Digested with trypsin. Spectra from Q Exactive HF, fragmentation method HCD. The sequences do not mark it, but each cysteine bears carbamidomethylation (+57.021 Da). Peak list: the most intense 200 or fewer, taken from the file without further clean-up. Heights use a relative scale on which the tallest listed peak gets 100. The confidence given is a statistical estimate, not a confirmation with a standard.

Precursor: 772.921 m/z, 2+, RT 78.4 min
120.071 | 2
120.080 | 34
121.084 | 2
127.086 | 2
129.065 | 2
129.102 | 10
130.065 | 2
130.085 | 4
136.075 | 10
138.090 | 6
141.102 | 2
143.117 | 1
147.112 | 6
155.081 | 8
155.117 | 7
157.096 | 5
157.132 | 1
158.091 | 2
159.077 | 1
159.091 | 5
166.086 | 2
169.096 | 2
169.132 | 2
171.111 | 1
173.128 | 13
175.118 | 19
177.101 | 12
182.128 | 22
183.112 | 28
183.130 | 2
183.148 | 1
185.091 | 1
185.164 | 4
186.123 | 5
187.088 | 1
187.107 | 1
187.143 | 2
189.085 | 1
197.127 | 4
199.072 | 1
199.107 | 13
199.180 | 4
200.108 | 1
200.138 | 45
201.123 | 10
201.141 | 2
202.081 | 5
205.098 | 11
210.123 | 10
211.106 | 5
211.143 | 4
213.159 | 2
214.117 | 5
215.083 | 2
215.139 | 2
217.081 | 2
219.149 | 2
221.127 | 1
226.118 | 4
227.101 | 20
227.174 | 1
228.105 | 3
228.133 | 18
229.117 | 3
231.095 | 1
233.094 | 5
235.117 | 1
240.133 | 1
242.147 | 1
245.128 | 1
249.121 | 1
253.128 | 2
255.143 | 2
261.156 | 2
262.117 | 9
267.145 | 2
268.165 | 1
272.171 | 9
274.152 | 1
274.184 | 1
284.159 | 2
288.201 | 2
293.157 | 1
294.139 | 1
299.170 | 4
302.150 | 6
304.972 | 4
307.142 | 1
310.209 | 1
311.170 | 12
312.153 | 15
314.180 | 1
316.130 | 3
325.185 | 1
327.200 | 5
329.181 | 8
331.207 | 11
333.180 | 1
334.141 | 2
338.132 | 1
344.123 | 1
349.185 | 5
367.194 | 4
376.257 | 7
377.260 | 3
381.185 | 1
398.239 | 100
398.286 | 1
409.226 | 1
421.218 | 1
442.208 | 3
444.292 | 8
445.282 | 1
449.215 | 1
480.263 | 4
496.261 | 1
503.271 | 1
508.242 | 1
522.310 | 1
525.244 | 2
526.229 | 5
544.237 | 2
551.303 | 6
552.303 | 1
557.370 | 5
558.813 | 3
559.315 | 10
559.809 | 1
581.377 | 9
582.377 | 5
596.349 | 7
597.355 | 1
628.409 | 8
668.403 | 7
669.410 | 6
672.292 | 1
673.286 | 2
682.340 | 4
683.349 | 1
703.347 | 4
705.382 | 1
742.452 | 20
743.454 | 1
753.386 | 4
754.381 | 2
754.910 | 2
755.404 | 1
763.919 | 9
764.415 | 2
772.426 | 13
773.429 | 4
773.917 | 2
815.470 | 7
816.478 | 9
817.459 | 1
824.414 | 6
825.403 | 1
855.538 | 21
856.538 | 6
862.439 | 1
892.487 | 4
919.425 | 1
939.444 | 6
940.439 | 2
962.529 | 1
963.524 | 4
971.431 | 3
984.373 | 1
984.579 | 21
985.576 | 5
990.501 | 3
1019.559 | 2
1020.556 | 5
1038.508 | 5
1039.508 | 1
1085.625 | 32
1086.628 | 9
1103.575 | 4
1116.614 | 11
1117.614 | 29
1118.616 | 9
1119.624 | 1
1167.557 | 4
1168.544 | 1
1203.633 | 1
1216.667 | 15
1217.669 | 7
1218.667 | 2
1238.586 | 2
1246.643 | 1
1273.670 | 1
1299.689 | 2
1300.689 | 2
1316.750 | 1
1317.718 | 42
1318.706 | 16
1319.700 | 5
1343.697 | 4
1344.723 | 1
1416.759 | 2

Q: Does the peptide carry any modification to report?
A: No.

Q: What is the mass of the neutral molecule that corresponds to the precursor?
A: Take the m/z, subtract 1.00728, multiply what remains by 2, and you get 1543.827 Da.

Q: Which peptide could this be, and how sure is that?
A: QVTMTELNAIIGVR - confident

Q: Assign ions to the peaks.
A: 158.091 y1-NH3, 175.118 y1, 200.138 a2, 201.141 a2 M+1, 210.123 b2-H2O, 211.106 b2-NH3, 228.133 b2, 274.184 y2, 299.170 internal LNA, 311.170 b3-H2O, 312.153 b3-NH3, 314.180 y3-NH3, 316.130 internal TMT-H2O, 329.181 b3, 331.207 y3, 334.141 internal TMT, 442.208 b4-H2O, 444.292 y4, 544.237 b5-NH3, 557.370 y5, 628.409 y6, 672.292 b6-H2O, 673.286 b6-NH3, 742.452 y7, 743.454 y7 M+1, 763.919 p-H2O 2+, 764.415 p-H2O 2+ M+1, 855.538 y8, 856.538 y8 M+1, 984.579 y9, 985.576 y9 M+1, 1085.625 y10, 1086.628 y10 M+1, 1216.667 y11, 1217.669 y11 M+1, 1218.667 y11 M+2, 1299.689 y12-H2O, 1300.689 y12-NH3, 1317.718 y12

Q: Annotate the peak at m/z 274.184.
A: The annotation at m/z 274.184 is y2, which stands for the last 2 residues (VR), charge 1+.

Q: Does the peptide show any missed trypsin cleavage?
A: No.

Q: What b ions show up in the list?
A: b2 and b3.